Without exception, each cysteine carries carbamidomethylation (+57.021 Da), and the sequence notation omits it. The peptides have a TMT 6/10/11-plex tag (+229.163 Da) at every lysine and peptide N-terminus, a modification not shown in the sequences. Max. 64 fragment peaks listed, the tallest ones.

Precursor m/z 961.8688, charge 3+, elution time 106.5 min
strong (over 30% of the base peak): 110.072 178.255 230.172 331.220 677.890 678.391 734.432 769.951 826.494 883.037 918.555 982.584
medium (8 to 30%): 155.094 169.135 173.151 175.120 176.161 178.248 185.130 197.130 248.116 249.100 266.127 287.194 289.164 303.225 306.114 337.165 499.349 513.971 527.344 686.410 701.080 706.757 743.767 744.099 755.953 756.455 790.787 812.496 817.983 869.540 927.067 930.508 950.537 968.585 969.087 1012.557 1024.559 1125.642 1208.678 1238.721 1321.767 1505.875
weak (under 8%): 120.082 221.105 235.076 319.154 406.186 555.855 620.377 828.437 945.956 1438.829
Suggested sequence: TPVPEKEDLALLAQHQASM(+15.99)AIF
Assignment confidence: 80%
Other candidates: TPVPEKEDLALLAQH(+15.99)QASMAIF (15%)
Localization is not certain.
Protein match: Precorrin-4 C11-methyltransferase (Dhaf_1298, B8G236); Neutral mass: 2882.585 Da
Labelled peaks for the first candidate: b10 2+ at 769.951; imm. H at 110.072; b11 2+ at 826.494; whole tag at 230.172; b8 2+ isotope at 678.391; b1 at 331.220; b12 2+ at 883.037; b13 2+ at 918.555; b8 2+ at 677.890; b14 2+ at 982.584; b9 2+ at 734.432; a1 at 303.225; b3 at 527.344; internal QH at 266.127; a3 at 499.349; internal PV at 197.130; internal ASM(+15.99) at 306.114; internal PV-CO at 169.135; internal AQH at 337.165; b11-NH3 2+ at 817.983; internal LA at 185.130; imm. F at 120.082; internal SM(+15.99) at 235.076; internal PEKED at 828.437; b7 2+ at 620.377; b6 2+ at 555.855

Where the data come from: Organism(s): Desulfitobacterium hafniense DCB-2. Enzyme used for proteolysis: trypsin. The spectra come from Orbitrap Fusion Lumos, and fragmentation was by HCD.